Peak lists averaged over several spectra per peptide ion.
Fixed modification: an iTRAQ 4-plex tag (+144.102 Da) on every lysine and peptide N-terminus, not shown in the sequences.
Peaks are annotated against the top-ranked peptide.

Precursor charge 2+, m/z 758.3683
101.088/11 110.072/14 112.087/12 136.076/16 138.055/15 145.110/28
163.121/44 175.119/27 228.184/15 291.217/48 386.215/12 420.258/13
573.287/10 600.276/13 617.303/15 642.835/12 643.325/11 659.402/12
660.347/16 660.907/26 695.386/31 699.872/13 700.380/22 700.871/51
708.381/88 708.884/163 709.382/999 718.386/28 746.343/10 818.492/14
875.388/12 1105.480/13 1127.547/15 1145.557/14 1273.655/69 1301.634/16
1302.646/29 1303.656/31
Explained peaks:
291.217: y1+ +K
420.258: y2+ +E
818.492: y5+ +LRE
600.276: b4-H3PO4+
1127.547: b8-H3PO4+
709.382: p-H3PO4++
112.087: Imm-R-NH3
145.110: intact tag
Proposed sequence: S(+79.97)QEELREEK
Probability: 90%
Alternative assignments: none
Calculated monoisotopic mass: 1514.7221 Da | Intensity explained: 57% | From protein: Afadin (Afdn, Q9QZQ1) | Position in protein: 1275-1283 | Taxon: Mus musculus

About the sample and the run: Sampled organism(s): Mus musculus. Fragmentation | HCD.